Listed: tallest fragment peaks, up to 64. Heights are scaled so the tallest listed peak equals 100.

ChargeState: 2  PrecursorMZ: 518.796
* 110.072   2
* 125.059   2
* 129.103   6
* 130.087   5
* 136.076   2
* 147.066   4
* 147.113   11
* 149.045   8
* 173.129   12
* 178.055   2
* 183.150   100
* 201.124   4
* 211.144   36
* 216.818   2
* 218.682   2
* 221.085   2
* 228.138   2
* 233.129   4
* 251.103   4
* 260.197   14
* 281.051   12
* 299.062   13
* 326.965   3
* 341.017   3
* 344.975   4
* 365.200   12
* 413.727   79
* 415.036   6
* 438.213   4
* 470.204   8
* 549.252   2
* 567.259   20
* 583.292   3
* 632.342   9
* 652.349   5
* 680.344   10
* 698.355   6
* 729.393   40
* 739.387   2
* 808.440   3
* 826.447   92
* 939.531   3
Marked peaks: 147.113 y1, 260.197 y2, 632.342 y5, 729.393 y6, 365.200 y6++, 826.447 y7, 413.727 y7++, 939.531 y8, 211.144 b2, 129.103 y1-H2O, 130.087 y1-NH3, 808.440 y7-H2O, 183.150 a2, 438.213 int(PPGW), 470.204 int(PGWE), 567.259 int(PPGWE), 583.292 int(PGWEI), 680.344 int(PPGWEI)
Proposed peptides:
  PLPPGWEIK (almost certain, 99%)
Modified residues: none
Calculated mass: 1035.5753 Da
Share of listed intensity explained: 81%
Bonds covered: 6 of 8
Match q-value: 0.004
From protein: BAG family molecular chaperone regulator 3 (BAG3, O95817)
Position in protein: 21-29
Species: Homo sapiens
Peptide ends: one end was not made by the enzyme

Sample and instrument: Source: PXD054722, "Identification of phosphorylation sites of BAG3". This one is from Homo sapiens. Recorded for this sample: strain: HEK293; material: cells; genotype: BAG3-FLAG + CaMKIIδ(D-S)-Myc overexpression; extract: anti-FLAG immunoprecipitate, BAG3 gel band, trypsin digest. Proteolysis: trypsin. Recorded with HCD fragmentation (instrument: Q Exactive).